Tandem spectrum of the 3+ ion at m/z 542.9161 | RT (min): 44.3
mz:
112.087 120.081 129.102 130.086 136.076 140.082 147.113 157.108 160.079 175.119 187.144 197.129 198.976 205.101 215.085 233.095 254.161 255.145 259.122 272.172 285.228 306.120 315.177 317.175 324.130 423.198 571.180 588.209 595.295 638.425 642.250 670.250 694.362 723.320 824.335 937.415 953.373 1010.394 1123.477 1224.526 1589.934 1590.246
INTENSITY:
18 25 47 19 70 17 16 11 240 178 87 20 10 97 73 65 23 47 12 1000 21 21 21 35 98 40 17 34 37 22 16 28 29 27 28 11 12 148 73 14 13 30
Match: MTIGDDNWVHADPR 0.90
Modified residues: none
Molecular formula: C69H103N21O23S
Monoisotopic mass: 1625.7256 Da
Share of listed intensity explained: 60%
Bonds covered: 5 of 13
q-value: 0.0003
Protein's organism: Schistosoma mansoni
Observed mass: 1625.726 Da
Residues the ladder does not order: M1-T2, I3-W8, H10-D12
Peak identities:
112.087: imm(R-NH3)
157.108: y1-H2O
175.119: y1
205.101: a2
215.085: b2-H2O
233.095: b2
254.161: y2-H2O
255.145: y2-NH3
272.172: y2
324.130: HAD internal
423.198: VHAD internal
595.295: y5
694.362: y6

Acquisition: This one is from Schistosoma mansoni. Digestion protease: trypsin.